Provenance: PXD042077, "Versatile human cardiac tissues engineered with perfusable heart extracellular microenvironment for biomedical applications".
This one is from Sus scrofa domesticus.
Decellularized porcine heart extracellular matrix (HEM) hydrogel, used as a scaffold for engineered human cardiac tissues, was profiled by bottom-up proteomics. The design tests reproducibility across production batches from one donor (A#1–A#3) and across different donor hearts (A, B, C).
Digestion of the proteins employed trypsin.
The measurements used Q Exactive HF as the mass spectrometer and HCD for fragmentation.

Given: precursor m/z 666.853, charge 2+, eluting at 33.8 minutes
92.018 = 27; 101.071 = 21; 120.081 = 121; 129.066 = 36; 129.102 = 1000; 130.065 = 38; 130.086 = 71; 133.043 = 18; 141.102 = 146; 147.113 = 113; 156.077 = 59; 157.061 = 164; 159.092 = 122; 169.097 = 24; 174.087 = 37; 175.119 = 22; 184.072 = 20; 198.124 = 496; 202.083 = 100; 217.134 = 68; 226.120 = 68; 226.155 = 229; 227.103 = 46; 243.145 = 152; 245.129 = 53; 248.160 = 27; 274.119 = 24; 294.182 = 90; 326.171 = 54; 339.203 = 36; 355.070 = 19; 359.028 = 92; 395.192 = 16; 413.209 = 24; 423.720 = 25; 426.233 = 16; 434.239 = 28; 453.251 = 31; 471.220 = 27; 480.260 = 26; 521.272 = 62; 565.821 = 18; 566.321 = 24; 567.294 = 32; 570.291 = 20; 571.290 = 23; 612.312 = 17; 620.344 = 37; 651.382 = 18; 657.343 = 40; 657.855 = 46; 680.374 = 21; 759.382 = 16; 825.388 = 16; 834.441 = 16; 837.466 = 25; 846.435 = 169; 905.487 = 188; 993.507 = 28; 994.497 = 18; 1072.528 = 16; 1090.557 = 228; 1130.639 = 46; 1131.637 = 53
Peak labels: {"147.11": "y1+ +K", "248.16": "y2+ +T", "434.24": "y3+ +W", "521.27": "y4+ +S", "620.34": "y5+ +V", "846.44": "y7+ +PE", "423.72": "y7++", "993.51": "y8+ +F", "1090.56": "y9+ +P", "243.15": "b2+ +[Carbamidomethyl]-GK", "129.10": "y1-H2O+", "130.09": "y1-NH3+", "226.12": "b2-NH3+", "567.29": "b5-NH3+", "326.17": "int PEV", "570.29": "int PFPEV", "120.08": "imm F", "159.09": "imm W"}
Proposed sequence: [Carbamidomethyl]-GKPFPEVSWTK [favoured]
Measured neutral mass: 1331.691 Da